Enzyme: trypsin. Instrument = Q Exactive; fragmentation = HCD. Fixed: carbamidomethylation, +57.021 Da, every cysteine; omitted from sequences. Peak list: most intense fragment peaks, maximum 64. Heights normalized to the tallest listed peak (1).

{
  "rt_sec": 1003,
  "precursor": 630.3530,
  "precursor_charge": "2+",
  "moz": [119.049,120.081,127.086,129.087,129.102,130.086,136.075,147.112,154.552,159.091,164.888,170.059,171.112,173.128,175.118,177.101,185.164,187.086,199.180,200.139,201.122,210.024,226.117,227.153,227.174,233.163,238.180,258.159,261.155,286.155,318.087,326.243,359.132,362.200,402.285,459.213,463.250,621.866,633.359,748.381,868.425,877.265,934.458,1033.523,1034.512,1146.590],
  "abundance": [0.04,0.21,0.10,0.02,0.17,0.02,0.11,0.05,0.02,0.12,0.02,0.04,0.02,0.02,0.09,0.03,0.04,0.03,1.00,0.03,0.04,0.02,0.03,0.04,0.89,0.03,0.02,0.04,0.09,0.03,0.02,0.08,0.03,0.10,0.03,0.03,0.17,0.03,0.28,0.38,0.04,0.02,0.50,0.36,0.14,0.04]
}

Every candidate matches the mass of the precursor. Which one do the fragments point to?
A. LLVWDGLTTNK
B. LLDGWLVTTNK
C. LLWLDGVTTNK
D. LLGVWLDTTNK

A - LLVWDGLTTNK. Matched b and y ion counts: 10 for A, 6 for B, 6 for C and 6 for D.

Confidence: 99%
Fragment annotation:
129.10: y(1)-H2O
130.09: y(1)-NH3
147.11: y(1)
159.09: W immonium
171.11: int. GL
199.18: a(2)
227.17: b(2)
258.16: int. VW-CO
261.16: y(2)
286.16: int. VW
326.24: b(3)
359.13: int. WDG
362.20: y(3)
463.25: y(4)
633.36: y(6)
748.38: y(7)
934.46: y(8)
1033.52: y(9)